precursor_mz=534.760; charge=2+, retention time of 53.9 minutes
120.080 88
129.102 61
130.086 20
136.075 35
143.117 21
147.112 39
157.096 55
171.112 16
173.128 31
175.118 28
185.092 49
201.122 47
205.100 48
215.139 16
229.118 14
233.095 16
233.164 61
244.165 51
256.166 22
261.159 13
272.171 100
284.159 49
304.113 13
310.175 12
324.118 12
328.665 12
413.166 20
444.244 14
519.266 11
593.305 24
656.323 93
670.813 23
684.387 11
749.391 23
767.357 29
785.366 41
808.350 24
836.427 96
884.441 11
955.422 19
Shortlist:
  [Acetyl]-AAVEPDAEPK: 99%
Modifications: acetylation on the N-terminus
Molecular formula: C46H73N11O18
Share of listed intensity explained: 41%
Cleavages seen: 6 of 9
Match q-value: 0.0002
Protein: General transcription factor 3C polypeptide 5 isoform X5 (Gtf3c5, A0A9J7JMF5)
Protein positions: 2-11
Protein's organism: Cricetulus griseus
Fragment matches: {"129.10": "y1-H2O", "130.09": "y1-NH3", "147.11": "y1", "157.10": "a2", "185.09": "b2", "244.17": "y2", "256.17": "a3", "284.16": "b3", "328.67": "y6 2+", "413.17": "int(EPDA)", "444.24": "y4", "656.32": "y6", "767.36": "y7-H2O", "785.37": "y7", "884.44": "y8"}

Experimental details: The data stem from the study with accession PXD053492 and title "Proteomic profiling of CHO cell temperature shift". The sample material stems from Cricetulus griseus. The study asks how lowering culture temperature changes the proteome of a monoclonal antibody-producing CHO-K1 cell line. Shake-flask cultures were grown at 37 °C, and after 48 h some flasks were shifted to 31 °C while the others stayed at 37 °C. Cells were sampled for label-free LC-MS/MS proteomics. For digestion, trypsin was used. Instrument and fragmentation method: Orbitrap Eclipse, HCD.